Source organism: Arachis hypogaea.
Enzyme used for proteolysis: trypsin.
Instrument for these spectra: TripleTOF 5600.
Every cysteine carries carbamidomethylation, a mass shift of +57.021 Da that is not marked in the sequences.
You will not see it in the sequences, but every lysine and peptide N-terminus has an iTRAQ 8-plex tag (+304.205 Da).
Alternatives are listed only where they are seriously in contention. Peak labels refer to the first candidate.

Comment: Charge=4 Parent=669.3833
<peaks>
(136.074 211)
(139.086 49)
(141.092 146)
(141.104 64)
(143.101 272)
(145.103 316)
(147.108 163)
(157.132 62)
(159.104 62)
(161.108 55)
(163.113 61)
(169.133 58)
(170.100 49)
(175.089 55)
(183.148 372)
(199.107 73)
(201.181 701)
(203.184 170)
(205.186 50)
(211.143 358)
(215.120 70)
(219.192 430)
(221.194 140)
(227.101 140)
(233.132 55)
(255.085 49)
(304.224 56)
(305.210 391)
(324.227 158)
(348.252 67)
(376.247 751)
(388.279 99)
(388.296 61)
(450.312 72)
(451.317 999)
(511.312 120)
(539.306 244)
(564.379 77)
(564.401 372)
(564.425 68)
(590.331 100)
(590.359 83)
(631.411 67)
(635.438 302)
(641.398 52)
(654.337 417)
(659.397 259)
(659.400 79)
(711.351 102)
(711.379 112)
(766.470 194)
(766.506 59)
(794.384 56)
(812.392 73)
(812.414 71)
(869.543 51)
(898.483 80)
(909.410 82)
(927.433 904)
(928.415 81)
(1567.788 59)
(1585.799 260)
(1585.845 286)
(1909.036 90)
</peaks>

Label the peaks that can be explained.
451.317 is y1 +K; 564.401 is y2 +I; 635.438 is y3 +A; 766.470 is y4 +M; 376.247 is b1 +A; 539.306 is b2 +Y; 654.337 is b3 +D; 711.351 is b4 +G; 812.414 is b5 +T; 927.433 is b6 +D; 1585.845 is b9 +PEK; 898.483 is b11++ +PL; 1909.036 is b12 +L; 794.384 is b5-H2O; 909.410 is b6-H2O; 348.252 is a1; 511.312 is a2; 183.148 is internal-PL-CO; 199.107 is internal-PE-CO; 211.143 is internal-PL; 227.101 is internal-PE; 324.227 is internal-PLL; 659.400 is internal-PEK; 136.074 is imm. Y; 305.210 is whole tag

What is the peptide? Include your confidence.
AYDGTDPEKPLLMAIK [confident]

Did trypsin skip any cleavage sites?
No.

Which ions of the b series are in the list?
b1, b2, b3, b4, b5, b6, b9, b11 and b12.

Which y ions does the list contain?
y1, y2, y3 and y4.

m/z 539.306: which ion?
m/z 539.306 = b2; the first 2 residues (AY), charge 1+.